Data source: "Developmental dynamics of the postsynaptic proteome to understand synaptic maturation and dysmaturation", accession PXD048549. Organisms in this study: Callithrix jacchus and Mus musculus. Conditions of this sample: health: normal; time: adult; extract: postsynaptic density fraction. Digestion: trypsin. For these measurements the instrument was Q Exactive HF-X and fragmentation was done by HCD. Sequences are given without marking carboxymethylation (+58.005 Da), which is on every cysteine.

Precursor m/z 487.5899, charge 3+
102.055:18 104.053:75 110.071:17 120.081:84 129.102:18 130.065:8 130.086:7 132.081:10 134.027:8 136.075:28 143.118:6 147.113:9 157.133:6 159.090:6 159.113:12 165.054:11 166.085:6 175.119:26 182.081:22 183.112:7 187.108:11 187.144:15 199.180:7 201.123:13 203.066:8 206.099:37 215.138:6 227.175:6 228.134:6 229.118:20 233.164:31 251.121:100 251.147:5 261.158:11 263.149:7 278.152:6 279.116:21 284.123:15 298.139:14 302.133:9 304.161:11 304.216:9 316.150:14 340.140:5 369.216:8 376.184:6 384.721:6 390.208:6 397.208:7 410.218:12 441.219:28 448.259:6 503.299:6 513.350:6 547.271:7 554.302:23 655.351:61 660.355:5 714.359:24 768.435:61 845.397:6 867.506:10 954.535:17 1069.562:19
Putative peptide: MFLDSVLTIHER
Posterior probability: 0.99
Alternative assignments: nothing close
PTMs: none; Calculated monoisotopic mass: 1459.7493 Da; Precursor mass error: -1.0 ppm; Explained intensity: 70%; Bonds covered: 10 of 11; From protein: Large ribosomal subunit protein mL48 (MRPL48, F7HW45); Residues: 144-155; Residues whose order the peaks leave open: M1-F2
Interpreted peaks: immonium E at 102.055 | immonium M at 104.053 | immonium H at 110.071 | immonium F at 120.081 | int(SV-CO) at 159.113 | y1 at 175.119 | int(SV) at 187.108 | int(LT-CO) at 187.144 | int(LD-CO) at 201.123 | int(DS) at 203.066 | int(LT) at 215.138 | int(LD) at 229.118 | int(FL-CO) at 233.164 | a2 at 251.121 | int(IH) at 251.147 | int(FL) at 261.158 | b2 at 279.116 | int(DSV-H2O) at 284.123 | int(LDS-H2O) at 298.139 | int(DSV) at 302.133 | y2 at 304.161 | int(LDS) at 316.150 | int(FLD) at 376.184 | y6++ at 384.721 | y3 at 441.219 | y4 at 554.302 | y5 at 655.351 | y6 at 768.435 | y7 at 867.506 | y8 at 954.535 | y9 at 1069.562